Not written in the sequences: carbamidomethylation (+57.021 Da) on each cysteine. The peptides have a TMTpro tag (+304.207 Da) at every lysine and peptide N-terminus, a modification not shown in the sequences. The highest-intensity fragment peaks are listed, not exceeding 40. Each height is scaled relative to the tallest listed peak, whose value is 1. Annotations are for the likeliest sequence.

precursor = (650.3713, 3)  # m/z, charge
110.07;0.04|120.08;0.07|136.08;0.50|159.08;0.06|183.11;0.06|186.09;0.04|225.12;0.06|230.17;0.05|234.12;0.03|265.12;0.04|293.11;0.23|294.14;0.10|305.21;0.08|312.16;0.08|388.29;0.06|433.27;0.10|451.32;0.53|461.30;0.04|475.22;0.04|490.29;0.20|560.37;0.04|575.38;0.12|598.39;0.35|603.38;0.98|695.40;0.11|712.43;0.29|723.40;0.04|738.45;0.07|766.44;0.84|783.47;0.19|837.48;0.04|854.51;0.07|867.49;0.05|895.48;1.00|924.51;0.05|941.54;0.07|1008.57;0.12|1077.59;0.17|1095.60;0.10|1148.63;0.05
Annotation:
* 895.48 = b5
* 603.38 = b3
* 766.44 = b4
* 451.32 = y1
* 136.08 = Imm-Y
* 598.39 = y2
* 712.43 = y3
* 293.11 = int(YE)
* 490.29 = b2
* 783.47 = y4
* 1077.59 = b7-18
* 575.38 = a3
* 1008.57 = b6
* 695.40 = y3-17
* 433.27 = b1
* 1095.60 = b7
* 305.21 = cleaved tag
* 854.51 = y5
* 120.08 = Imm-F
* 738.45 = a4
* 941.54 = y6
* 159.08 = int(SA)
* 867.49 = a5
* 924.51 = y6-17
* 1148.63 = b8-18
* 186.09 = int(AN)
* 837.48 = y5-17
* 265.12 = int(YE-28)
Rank 1: QGLYELSAANFK
Estimated confidence: confident, 99%
Other possibilities: none in contention
Modifications: only the fixed ones; Calculated monoisotopic mass: 1948.0915 Da; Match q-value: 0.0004; From protein: Thioredoxin domain-containing protein 5 (TXNDC5, A0A9F2NA18); Species: Python bivittatus; Order taken from the database: none

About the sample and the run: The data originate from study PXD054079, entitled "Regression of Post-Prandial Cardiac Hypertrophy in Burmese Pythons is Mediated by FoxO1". The sample originates from Python bivittatus. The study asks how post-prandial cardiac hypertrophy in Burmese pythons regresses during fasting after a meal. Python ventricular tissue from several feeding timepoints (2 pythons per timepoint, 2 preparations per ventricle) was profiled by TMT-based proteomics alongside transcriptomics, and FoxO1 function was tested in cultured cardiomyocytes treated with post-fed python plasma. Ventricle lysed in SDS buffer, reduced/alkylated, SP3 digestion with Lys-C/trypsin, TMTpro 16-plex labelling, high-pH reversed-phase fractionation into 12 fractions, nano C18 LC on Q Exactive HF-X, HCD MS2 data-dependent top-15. Experimental condition: material: heart ventricle tissue; mixed: pooled feeding timepoints (TMT multiplex). Enzyme used for proteolysis: trypsin. Instrument = Q Exactive HF-X. Note that fragments of known charge are reported as if singly charged.